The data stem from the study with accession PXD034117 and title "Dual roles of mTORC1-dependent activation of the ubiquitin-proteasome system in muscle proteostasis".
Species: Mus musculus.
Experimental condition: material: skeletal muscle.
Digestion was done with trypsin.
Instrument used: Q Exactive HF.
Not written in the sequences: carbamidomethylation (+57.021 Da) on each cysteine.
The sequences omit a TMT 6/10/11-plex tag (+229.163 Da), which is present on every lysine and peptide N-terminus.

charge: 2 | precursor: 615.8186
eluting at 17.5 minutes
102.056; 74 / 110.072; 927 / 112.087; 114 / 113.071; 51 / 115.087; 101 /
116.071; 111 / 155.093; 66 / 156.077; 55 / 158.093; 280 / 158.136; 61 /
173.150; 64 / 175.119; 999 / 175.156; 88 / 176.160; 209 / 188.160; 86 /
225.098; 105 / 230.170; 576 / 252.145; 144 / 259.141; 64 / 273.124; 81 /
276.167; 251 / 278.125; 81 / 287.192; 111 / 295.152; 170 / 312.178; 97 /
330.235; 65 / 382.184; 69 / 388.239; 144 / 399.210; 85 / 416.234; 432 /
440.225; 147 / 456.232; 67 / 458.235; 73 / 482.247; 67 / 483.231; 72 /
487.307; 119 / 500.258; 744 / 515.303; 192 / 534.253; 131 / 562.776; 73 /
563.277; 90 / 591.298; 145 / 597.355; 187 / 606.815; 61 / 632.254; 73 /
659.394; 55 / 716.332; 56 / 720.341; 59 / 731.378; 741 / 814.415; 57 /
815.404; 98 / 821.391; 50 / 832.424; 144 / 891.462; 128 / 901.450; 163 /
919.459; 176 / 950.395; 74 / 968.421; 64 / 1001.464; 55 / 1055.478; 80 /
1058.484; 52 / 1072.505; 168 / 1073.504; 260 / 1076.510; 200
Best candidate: GEVTDTSHR - 0.99
Mods: only the fixed ones; Elemental formula: C47[13C]4H84N15[15N]O19; Calculated monoisotopic mass: 1229.6203 Da; Mass error: +1.9 ppm; Cleavages seen: 7 of 8; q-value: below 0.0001; From protein: Uncharacterized protein C4orf54 homolog (E0CYV9); Taxon: Mus musculus; Neutral mass: 1229.623 Da; Stretches of unproven order: T4-D5
Peak assignments:
102.056: E immonium
110.072: H immonium
112.087: R-NH3 immonium
158.093: y1-NH3
175.119: y1
225.098: internal-SH
230.170: whole tag
287.192: b1
295.152: y2-NH3
312.178: y2
382.184: y3-NH3
388.239: a2
399.210: y3
416.234: b2
482.247: y4-H2O
483.231: y4-NH3
487.307: a3
500.258: y4
515.303: b3
606.815: precursor-H2O++
716.332: y6
731.378: b5
814.415: b6-H2O
815.404: y7
832.424: b6
891.462: a7
901.450: b7-H2O
919.459: b7